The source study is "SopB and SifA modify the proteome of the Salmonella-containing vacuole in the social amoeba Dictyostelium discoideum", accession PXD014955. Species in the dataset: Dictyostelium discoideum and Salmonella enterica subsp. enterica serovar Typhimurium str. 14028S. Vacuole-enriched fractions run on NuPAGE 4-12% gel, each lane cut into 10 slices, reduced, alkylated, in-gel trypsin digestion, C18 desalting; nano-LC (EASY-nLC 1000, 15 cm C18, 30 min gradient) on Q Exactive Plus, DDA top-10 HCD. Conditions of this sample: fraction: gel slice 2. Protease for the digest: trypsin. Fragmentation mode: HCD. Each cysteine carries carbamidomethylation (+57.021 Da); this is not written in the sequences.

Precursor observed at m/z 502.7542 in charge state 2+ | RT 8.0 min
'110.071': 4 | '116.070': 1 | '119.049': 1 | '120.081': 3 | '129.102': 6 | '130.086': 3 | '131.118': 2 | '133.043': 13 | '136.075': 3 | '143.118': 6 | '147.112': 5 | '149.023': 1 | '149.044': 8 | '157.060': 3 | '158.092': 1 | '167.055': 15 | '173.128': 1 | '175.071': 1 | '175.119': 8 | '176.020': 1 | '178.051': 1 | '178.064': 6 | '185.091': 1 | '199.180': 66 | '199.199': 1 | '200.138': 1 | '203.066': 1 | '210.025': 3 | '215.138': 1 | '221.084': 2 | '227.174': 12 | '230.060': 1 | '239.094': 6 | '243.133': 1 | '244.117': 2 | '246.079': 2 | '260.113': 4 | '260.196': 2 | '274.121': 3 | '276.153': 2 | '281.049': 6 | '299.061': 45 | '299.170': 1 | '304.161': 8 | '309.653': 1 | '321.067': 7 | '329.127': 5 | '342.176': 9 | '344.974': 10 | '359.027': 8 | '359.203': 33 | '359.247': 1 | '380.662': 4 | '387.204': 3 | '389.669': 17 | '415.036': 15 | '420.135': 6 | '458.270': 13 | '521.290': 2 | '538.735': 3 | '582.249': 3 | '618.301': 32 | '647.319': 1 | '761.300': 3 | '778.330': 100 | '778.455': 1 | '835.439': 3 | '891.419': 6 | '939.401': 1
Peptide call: LICCVPSR
Probability correct: 99%
Elemental formula: C41H73N13O12S2; Precursor mass error: -0.5 ppm; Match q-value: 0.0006; Protein match: eIF-2-alpha kinase activator GCN1 (gcn1, Q54WR2); Position in protein: 954-961; Protein's organism: Dictyostelium discoideum; Residues the ladder does not order: P6-S7
Peak labels: 778.330 = y6, 199.180 = a2, 359.203 = y3, 618.301 = y5, 389.669 = y6^2, 133.043 = Imm-C(cam), 458.270 = y4, 227.174 = b2, 342.176 = y3-17, 175.119 = y1, 321.067 = internal CC, 891.419 = y7, 420.135 = internal CCV, 380.662 = y6-18^2, 387.204 = b3, 274.121 = internal IC, 761.300 = y6-17, 309.653 = y5^2, 185.091 = internal PS, 158.092 = y1-17